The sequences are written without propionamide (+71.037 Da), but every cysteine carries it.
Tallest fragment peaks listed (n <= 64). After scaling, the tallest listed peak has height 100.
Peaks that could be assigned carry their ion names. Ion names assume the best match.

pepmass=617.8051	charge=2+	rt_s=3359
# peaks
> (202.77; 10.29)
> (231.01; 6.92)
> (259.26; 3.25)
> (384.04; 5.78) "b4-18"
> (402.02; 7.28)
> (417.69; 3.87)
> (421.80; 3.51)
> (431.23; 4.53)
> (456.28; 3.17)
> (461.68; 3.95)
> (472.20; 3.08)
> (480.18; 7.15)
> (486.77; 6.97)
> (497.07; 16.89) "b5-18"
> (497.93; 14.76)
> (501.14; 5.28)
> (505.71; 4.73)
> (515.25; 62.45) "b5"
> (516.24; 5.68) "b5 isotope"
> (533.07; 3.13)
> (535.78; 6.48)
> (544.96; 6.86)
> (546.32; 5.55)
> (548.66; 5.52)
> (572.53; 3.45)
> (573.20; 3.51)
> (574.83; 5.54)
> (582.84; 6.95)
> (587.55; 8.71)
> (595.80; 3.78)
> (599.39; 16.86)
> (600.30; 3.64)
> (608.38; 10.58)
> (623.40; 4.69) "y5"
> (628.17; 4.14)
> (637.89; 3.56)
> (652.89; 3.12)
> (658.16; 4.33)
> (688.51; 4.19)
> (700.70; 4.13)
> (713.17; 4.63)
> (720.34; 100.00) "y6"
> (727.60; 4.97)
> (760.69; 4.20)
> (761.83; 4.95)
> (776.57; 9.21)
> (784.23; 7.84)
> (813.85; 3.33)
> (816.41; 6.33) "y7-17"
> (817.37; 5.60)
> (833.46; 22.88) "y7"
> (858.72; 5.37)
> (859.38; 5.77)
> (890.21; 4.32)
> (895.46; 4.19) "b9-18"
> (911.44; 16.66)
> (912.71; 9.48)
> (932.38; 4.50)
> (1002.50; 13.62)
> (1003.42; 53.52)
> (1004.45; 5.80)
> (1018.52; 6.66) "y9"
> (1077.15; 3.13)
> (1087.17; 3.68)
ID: SEGQIPTAEFR [99%]
Modified residues: none
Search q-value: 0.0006
Precursor neutral mass: 1233.596 Da

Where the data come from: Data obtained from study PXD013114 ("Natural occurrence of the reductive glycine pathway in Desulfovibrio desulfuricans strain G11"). The material is from Desulfovibrio falkowii. Sample conditions: strain: G11 (DSM 7057); material: cells; medium: heterotrophic (acetate/H2/CO2/sulphate); time: late exponential phase. The proteins had been digested by trypsin. Spectra were acquired by CID fragmentation; the instrument was LTQ Orbitrap. Fragment tolerance: 0.5 m/z.